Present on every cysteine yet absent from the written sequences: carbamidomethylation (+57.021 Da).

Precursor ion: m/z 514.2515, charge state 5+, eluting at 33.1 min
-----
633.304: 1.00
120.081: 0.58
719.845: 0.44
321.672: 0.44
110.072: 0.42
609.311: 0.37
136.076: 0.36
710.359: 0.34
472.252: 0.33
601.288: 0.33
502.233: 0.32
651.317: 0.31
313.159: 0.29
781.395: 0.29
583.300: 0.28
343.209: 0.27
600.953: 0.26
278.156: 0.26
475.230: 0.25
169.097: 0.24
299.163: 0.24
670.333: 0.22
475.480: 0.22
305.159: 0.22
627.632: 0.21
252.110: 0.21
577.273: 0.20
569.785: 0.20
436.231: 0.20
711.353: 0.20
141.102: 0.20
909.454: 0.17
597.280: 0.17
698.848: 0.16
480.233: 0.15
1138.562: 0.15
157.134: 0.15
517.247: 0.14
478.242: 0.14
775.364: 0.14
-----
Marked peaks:
343.209: y3
472.252: y4
609.311: y5
305.159: y5^2
710.359: y6
781.395: y7
909.454: y8
1138.562: y10
569.785: y10^2
651.317: y11^2
719.845: y12^2
480.233: y12^3
577.273: y14^3
600.953: y15^3
633.304: y16^3
436.231: b4
583.300: b5
670.333: b6
775.364: y13-17^2
157.134: a2
141.102: int. PA-28
169.097: int. PA
252.110: int. HN
597.280: int. PAYQH
110.072: imm(H)
120.081: imm(F)
136.076: imm(Y)
601.288: y15^3 iso1
Best match: AIHNFSPAYQHYTQQATHEAPR - secure
Calculated mass: 2566.2102 Da
Mass error: +4.3 ppm
Share of listed intensity explained: 74%
Bond coverage: 14 of 21
Neutral mass: 2566.221 Da
Stretches of unproven order: A1-N4, Y9-Q10, T13-Q14, A20-R22

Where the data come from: The sample analysed here came from Homo sapiens. Method used for fragmentation: HCD.